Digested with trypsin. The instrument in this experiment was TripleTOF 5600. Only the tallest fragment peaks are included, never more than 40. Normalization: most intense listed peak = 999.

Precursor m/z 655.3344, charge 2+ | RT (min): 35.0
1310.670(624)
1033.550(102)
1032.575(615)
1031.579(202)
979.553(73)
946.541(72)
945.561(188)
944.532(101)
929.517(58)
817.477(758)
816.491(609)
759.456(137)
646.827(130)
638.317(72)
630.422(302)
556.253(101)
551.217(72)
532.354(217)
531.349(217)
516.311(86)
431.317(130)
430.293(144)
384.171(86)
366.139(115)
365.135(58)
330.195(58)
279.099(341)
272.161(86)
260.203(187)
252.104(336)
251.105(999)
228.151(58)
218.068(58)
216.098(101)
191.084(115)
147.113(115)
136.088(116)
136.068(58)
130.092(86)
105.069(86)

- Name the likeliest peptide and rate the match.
  DYSQGEVTGLLK (almost certain)

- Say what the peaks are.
  251.105: a2
816.491: y8
279.099: b2
630.422: y6
531.349: y5
1031.579: y10
759.456: y7
646.827: precursor-NH3²⁺
147.113: y1
944.532: y9
272.161: internal TGL
551.217: b5

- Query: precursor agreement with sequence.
  By calculation the m/z is 655.3353, which means an error of -1.4 ppm.

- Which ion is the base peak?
  m/z 251.105: a2, the first 2 residues (DY), charge 1+, minus CO.

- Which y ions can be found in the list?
  y1, y5, y6, y7, y8, y9 and y10.